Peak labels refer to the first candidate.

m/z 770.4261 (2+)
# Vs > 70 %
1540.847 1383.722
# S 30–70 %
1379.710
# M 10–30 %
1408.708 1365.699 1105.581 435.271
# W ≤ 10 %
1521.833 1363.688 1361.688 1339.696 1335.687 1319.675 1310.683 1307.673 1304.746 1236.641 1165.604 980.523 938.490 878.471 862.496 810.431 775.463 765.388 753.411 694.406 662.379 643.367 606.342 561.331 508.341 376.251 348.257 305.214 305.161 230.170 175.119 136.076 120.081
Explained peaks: 175.119 is y1 +R | 435.271 is y3 +LF | 765.388 is y6 +SQD | 878.471 is y7 +L | 376.251 is b1 +[TMTpro]-A | 561.331 is b3 +GQ | 662.379 is b4 +T | 775.463 is b5 +L | 862.496 is b6 +S | 1105.581 is b8 +QD | 305.161 is y2-NH3 | 348.257 is a1 | 120.081 is F immonium | 305.214 is cleaved tag
Candidate sequences:
1) [TMTpro]-AGQTLSQDLFR | 99%
Modified residues: a TMTpro tag on the N-terminus
Precursor error: -0.1 ppm
Explained intensity: 19%
Species: Rattus norvegicus
Order not shown by the fragments: G2-Q3, Q7-D8, L9-F10

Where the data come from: Species of origin: Rattus norvegicus. Recorded for this sample: material: hippocampus; time: aged (70 weeks old at start); tmt mix: ethanol gavage and water gavage rats; fraction: 3. Proteins were proteolysed with trypsin. Instrument = Q Exactive HF.